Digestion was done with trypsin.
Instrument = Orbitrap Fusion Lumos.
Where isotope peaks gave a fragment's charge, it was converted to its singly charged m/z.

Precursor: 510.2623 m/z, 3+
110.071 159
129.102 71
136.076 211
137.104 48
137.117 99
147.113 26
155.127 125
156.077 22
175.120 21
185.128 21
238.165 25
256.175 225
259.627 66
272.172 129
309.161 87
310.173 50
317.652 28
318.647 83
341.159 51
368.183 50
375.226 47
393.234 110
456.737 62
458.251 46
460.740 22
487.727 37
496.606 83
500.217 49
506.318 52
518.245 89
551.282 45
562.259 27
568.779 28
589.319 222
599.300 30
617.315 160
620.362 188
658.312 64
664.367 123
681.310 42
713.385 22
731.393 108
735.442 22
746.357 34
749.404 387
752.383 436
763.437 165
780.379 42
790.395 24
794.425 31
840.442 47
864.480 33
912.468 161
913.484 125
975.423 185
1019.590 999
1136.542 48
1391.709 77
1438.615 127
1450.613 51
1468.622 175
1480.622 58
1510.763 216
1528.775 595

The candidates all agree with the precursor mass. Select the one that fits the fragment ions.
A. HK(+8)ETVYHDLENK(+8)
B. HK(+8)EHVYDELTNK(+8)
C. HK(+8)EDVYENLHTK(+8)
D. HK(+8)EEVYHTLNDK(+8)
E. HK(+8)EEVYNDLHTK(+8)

C: HK(+8)EDVYENLHTK(+8).

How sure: confident, 99%
Fragment ions: imm H = 110.071; imm Y = 136.076; y1-H2O = 137.117; y1 = 155.127; y2-H2O = 238.165; y2 = 256.175; b4++ = 259.627; b5++ = 309.161; a3 = 375.226; y3 = 393.234; y7++ = 456.737; y4 = 506.318; b4 = 518.245; b9++ = 568.779; a5 = 589.319; b5-H2O = 599.300; b5 = 617.315; y5 = 620.362; y6-H2O = 731.393; y6 = 749.404; a6 = 752.383; b6 = 780.379; y7 = 912.468; b9 = 1136.542; y11 = 1391.709; p = 1528.775